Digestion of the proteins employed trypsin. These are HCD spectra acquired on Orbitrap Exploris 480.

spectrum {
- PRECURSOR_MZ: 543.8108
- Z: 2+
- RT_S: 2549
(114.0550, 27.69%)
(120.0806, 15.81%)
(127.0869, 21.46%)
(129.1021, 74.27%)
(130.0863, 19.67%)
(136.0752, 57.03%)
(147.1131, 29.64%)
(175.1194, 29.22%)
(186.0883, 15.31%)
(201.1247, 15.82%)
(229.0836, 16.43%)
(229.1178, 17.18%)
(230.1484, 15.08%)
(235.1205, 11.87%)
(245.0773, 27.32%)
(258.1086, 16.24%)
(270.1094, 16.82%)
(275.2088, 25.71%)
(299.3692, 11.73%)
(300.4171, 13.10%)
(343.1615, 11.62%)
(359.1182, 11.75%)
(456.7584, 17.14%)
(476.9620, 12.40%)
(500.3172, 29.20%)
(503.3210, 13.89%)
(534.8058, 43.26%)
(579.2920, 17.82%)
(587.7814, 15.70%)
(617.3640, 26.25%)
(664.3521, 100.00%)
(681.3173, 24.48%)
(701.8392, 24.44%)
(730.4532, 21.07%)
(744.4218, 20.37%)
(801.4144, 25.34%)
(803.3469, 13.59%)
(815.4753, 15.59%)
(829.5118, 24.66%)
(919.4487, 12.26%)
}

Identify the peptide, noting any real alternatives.
QEVLNDLKK [very high, 99%]

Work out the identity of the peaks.
129.1021 [y1-H2O]; 130.0863 [y1-NH3]; 147.1131 [y1]; 258.1086 [b2]; 275.2088 [y2]; 343.1615 [int LND]; 503.3210 [y4]; 534.8058 [prec-H2O++]; 617.3640 [y5]; 681.3173 [b6-H2O]; 730.4532 [y6]; 829.5118 [y7]

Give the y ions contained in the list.
y1, y2, y4, y5, y6 and y7.

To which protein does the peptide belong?
Interferon-induced very large GTPase 1 (Gvin1, Q80SU7), residues 2419 to 2427; the same sequence is also encoded elsewhere (other genes: 1).